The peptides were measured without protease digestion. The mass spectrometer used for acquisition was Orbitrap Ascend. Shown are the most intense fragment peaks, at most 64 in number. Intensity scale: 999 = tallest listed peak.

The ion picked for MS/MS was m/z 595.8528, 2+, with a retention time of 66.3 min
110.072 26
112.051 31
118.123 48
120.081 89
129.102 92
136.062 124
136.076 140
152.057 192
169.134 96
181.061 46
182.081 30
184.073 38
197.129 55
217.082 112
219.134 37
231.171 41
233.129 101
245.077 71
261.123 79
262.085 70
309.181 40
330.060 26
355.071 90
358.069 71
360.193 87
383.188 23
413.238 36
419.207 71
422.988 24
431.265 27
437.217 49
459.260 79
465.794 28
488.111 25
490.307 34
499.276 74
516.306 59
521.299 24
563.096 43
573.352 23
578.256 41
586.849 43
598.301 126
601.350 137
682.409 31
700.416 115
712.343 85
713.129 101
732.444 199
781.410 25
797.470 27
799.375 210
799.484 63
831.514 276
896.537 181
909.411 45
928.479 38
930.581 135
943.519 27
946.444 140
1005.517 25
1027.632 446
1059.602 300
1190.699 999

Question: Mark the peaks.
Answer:
231.171  y2
490.307  y4
732.444  y7
831.514  y8
930.581  y9
465.794  y9^2+
1027.632  y10
261.123  b2
360.193  b3
459.260  b4
1059.602  b10
521.299  b10-18^2+
233.129  a2
431.265  a4
586.849  prec-18^2+
1190.699  prec
136.076  Imm-Y

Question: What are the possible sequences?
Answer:
1. YPVVGGKKMVL - 0.99

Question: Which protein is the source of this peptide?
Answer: Nuclear factor of activated T-cells, cytoplasmic 1 (NFATC1, O95644), residues 606 to 616.

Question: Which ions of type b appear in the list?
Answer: b2, b3, b4 and b10.